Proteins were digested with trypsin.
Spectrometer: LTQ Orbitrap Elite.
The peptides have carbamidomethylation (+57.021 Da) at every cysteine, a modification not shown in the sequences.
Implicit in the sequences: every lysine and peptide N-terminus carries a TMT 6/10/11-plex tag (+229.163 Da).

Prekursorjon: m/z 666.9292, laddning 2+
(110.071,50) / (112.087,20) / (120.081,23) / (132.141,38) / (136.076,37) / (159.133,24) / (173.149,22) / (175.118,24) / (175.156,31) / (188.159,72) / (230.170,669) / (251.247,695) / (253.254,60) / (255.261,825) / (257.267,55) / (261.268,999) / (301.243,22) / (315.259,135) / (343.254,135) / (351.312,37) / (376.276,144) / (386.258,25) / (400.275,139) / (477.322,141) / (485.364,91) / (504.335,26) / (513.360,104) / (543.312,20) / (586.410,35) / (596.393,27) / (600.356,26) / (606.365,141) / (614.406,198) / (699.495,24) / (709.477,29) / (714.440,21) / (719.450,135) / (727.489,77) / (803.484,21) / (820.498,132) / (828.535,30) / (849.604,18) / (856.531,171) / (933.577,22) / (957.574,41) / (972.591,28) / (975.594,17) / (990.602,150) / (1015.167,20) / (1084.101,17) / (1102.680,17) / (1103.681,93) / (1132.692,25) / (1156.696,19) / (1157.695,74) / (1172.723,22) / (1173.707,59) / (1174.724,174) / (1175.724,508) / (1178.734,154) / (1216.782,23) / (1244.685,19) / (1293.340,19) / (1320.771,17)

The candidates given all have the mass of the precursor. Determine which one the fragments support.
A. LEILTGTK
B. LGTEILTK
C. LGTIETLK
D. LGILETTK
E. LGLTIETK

LGLTIETK, listed as E.

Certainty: almost certain
Ions assigned: 376.28: y1+ | 477.32: y2+ | 606.37: y3+ | 719.45: y4+ | 820.50: y5+ | 933.58: y6+ | 990.60: y7+ | 343.25: b1+ | 400.28: b2+ | 513.36: b3+ | 614.41: b4+ | 727.49: b5+ | 856.53: b6+ | 957.57: b7+ | 972.59: y7-H2O+ | 596.39: b4-H2O+ | 709.48: b5-H2O+ | 315.26: a1+ | 485.36: a3+ | 586.41: a4+ | 699.50: a5+ | 828.54: a6+ | 230.17: whole tag